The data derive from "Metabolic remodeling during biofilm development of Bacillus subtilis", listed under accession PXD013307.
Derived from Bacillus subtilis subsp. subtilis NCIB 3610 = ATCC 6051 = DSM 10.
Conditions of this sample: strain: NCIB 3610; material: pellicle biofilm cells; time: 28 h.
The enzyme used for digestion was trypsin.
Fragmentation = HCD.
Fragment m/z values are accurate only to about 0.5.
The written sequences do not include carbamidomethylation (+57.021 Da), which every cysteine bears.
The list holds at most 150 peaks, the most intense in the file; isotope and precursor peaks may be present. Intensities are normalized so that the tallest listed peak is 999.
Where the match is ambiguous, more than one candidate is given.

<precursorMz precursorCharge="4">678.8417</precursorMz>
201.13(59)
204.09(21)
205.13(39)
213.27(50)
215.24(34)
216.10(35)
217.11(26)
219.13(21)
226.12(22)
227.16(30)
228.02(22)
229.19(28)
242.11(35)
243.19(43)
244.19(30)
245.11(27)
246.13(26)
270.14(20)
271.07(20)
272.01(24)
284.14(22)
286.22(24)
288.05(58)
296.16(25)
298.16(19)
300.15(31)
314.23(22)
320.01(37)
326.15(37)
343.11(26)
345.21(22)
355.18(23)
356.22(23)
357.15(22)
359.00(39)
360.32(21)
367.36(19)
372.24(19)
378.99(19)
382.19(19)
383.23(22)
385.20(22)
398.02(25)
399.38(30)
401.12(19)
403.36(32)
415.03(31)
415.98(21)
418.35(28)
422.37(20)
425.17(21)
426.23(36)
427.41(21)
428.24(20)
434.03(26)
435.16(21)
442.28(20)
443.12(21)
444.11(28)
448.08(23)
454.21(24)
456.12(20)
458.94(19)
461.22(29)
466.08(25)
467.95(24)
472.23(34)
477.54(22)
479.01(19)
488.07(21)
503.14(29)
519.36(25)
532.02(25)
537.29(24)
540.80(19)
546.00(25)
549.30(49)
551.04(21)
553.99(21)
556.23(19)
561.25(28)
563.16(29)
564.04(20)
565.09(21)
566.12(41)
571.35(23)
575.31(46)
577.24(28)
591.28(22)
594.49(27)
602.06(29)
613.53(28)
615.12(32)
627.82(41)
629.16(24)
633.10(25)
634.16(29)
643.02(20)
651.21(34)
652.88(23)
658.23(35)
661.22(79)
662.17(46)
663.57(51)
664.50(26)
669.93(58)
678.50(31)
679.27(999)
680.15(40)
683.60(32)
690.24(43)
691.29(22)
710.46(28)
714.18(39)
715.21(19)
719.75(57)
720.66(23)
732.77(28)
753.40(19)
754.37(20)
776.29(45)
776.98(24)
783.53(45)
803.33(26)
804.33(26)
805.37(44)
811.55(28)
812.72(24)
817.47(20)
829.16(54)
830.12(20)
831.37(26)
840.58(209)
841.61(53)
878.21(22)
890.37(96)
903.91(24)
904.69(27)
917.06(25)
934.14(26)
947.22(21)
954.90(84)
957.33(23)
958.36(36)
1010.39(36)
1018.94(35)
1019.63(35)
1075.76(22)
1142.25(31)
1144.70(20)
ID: GFDGDALEEVGAIIALALKN[Deamidated]HEDEGK (high, 95%)
PTMs: deamidation on N20; Calculated monoisotopic mass: 2711.3290 Da; Share of listed intensity explained: 12%; Protein match: Serine hydroxymethyltransferase (glyA, P39148); Observed mass: 2711.338 Da
Ions assigned: 204.09 = y2, 205.13 = b2, 448.08 = y4, 563.16 = b6, 577.24 = y5, 714.18 = y6, 715.21 = y6 isotope, 805.37 = b8, 840.58 = y16++, 890.37 = y17++, 954.90 = y18++, 957.33 = y8, 1075.76 = y20++